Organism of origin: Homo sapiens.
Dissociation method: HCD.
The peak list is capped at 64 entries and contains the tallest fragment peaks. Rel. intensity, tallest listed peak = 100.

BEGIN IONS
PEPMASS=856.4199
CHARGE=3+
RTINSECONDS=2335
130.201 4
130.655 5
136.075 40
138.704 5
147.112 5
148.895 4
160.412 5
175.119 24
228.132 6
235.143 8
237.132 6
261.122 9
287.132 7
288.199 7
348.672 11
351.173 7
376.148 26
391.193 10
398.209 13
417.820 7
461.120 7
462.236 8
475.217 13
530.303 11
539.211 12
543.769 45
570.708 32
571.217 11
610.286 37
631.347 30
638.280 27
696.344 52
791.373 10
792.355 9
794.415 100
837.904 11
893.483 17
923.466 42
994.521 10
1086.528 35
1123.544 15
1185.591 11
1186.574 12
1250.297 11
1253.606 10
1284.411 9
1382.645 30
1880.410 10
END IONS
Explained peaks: 175.119 y(1) +R; 288.199 y(2) +I; 530.303 y(5) +NGA; 631.347 y(6) +T; 794.415 y(7) +Y; 893.483 y(8) +V; 994.521 y(9) +T; 1253.606 y(12) +GSD; 1382.645 y(13) +E; 237.132 b(2) +HV; 696.344 b(6); 348.672 b(6)(2+); 398.209 b(7)(2+) +V; 923.466 b(8) +Q; 462.236 b(8)(2+); 1086.528 b(9) +Y; 543.769 b(9)(2+); 1185.591 b(10) +V; 228.132 int. QV; 261.122 int. YP; 391.193 int. VQY; 136.075 immonium Y
Proposed sequence: HVYPAQVQYVEGSDTVYTNGAIR (almost certain, 99%)
Modified residues: none
Formula: C114H171N31O37
Error: -2.9 ppm
Matched intensity: 63%
Organism: Homo sapiens